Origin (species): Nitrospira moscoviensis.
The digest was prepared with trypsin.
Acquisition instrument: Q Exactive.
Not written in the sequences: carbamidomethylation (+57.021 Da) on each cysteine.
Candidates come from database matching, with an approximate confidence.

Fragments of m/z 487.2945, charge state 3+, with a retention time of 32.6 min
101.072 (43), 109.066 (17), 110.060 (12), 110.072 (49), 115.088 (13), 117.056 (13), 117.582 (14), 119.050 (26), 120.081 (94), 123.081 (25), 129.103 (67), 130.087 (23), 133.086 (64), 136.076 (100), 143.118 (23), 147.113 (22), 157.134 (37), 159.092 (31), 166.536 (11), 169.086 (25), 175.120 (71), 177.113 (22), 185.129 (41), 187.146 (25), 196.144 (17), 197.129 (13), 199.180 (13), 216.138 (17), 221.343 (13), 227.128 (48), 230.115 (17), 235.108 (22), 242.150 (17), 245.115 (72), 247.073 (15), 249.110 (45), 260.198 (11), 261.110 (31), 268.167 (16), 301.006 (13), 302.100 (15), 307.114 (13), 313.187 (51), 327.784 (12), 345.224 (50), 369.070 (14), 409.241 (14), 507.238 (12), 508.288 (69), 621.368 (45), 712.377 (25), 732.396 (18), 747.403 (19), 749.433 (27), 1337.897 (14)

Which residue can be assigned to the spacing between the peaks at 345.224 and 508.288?
The gap equals 163.064 and corresponds to tyrosine (Y), which has a residue mass of 163.063.

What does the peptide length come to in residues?
13 amino acid residues.

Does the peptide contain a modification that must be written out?
Nope.

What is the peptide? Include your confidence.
{"LAQLALTQLYGIR": "99%"}

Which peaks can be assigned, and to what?
y(1)	175.120
y(3)	345.224
y(4)	508.288
y(5)	621.368
y(6)	749.433
b(2)	185.129
b(3)	313.187
y(6)-NH3	732.396
b(4)-NH3	409.241
a(2)	157.134
imm. Q	101.072
imm. Y	136.076

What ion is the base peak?
At m/z 136.076 the ion is imm. Y, which denotes the immonium ion of tyrosine.

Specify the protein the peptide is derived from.
4-hydroxythreonine-4-phosphate dehydrogenase (pdxA, A0A0K2G7I5), residues 203 to 215.

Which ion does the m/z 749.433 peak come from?
It is y(6) at m/z 749.433: the last 6 residues (QLYGIR), charge 1+.

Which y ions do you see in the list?
y1, y3, y4, y5 and y6.